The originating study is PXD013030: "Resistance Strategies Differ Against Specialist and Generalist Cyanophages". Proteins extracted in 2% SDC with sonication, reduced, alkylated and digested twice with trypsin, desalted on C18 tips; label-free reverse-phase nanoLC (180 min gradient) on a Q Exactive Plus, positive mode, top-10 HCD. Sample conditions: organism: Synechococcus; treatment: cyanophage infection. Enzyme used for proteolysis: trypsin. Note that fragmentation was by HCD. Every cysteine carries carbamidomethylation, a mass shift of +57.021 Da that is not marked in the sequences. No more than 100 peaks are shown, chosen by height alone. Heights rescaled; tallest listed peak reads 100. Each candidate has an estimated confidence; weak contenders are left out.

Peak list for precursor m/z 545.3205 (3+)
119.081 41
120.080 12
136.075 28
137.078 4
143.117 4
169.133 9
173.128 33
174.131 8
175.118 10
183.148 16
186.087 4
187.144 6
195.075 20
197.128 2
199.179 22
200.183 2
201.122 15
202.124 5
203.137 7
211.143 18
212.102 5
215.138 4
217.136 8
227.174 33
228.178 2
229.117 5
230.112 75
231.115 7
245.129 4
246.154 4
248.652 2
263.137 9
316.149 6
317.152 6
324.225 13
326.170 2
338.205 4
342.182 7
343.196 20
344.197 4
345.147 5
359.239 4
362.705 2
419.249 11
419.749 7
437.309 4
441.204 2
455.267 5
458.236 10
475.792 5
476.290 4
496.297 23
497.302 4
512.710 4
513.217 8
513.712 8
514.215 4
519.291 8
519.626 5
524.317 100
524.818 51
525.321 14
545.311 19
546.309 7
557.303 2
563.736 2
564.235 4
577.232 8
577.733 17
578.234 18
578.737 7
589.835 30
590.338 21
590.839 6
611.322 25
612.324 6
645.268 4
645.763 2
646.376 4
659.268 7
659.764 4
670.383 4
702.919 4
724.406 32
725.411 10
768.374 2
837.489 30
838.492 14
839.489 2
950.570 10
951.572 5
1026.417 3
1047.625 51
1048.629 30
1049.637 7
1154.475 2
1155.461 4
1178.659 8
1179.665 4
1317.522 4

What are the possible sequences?
TQLLMPLLIDHLAR (99%)

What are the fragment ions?
175.118 is y1, 246.154 is y2, 359.239 is y3, 496.297 is y4, 248.652 is y4²⁺, 611.322 is y5, 724.406 is y6, 362.705 is y6²⁺, 837.489 is y7, 419.249 is y7²⁺, 950.570 is y8, 475.792 is y8²⁺, 1047.625 is y9, 524.317 is y9²⁺, 1178.659 is y10, 589.835 is y10²⁺, 646.376 is y11²⁺, 702.919 is y12²⁺, 230.112 is b2, 343.196 is b3, 212.102 is b2-H2O, 326.170 is b3-NH3, 183.148 is int. PL-CO, 199.179 is int. LL-CO, 201.122 is int. ID-CO, 211.143 is int. PL, 217.136 is int. LM-CO, 227.174 is int. LL, 229.117 is int. ID, 245.129 is int. LM, 324.225 is int. PLL, 342.182 is int. LMP, 437.309 is int. PLLI, 455.267 is int. LLMP, 200.183 is int. LL-CO 13C, 202.124 is int. ID-CO 13C, 228.178 is int. LL 13C, 231.115 is b2 13C, 344.197 is b3 13C, 419.749 is y7²⁺ 13C, 476.290 is y8²⁺ 13C, 497.302 is y4 13C, 524.818 is y9²⁺ 13C, 525.321 is y9²⁺ 13C2, 590.338 is y10²⁺ 13C, 590.839 is y10²⁺ 13C2, 612.324 is y5 13C, 725.411 is y6 13C, 838.492 is y7 13C, 839.489 is y7 13C2, 951.572 is y8 13C, 1048.629 is y9 13C, 1049.637 is y9 13C2, 1179.665 is y10 13C

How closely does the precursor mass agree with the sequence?
Referenced to the computed m/z of 545.3201, the error is +0.7 ppm.

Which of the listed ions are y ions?
y1, y2, y3, y4, y5, y6, y7, y8, y9, y10, y11 and y12.